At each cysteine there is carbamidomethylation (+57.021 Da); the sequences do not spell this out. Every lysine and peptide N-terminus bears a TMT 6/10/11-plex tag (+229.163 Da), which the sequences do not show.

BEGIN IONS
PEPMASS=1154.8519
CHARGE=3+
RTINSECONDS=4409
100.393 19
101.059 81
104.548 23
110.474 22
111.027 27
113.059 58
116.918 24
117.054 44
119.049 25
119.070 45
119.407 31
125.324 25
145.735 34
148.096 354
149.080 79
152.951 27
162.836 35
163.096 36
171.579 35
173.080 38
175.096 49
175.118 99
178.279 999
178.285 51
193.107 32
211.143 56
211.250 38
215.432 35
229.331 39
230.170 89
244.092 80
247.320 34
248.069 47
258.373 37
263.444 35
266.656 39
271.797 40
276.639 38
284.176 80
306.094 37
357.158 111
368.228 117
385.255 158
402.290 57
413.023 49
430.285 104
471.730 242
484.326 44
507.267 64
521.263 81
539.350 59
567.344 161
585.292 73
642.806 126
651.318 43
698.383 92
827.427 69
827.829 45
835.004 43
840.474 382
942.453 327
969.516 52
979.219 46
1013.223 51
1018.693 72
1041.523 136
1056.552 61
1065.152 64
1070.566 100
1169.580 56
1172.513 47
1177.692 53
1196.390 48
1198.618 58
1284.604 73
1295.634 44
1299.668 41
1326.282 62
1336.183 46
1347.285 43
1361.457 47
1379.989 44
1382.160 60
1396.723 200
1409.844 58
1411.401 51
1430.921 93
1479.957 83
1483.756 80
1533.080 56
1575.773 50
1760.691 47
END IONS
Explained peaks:
y1 175.118
y3 385.255
y4 484.326
y7 840.474
y8 969.516
y9 1070.566
y10 1198.618
y11 1299.668
y12 1396.723
y13 1483.756
b2 430.285
b3 567.344
b3++ 284.176
b4 698.383
b5 827.427
b6 942.453
b6++ 471.730
b7 1041.523
b7++ 521.263
b8 1169.580
b8++ 585.292
b9 1284.604
b9++ 642.806
y3-NH3 368.228
a2 402.290
a3 539.350
internal-PL 211.143
internal-QD 244.092
internal-CS 248.069
internal-PMQ 357.158
cleaved tag 230.170
Peptide call: SIHMEDVQDQCSCCSPTQTEPMQVPLR
How sure: very strong, 99%
Not ruled out: none
Monoisotopic mass: 3461.5345 Da
Error: -0.2 ppm
Backbone bonds with an ion: 18 of 26
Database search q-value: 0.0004
Termini: one end was not made by the enzyme

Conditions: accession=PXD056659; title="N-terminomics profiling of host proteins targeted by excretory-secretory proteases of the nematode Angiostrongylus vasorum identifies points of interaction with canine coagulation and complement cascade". Organisms in this study: Canis lupus familiaris and Angiostrongylus vasorum. The sample: material: plasma (citrate); health: healthy; tmt channels: Angiostrongylus vasorum ESP-treated and PBS control, 5 dogs each; extract: post-polymer N-terminal peptides (TAILS). The peptides result from digestion with trypsin. Precursors were fragmented using HCD; instrument: Orbitrap Fusion Lumos.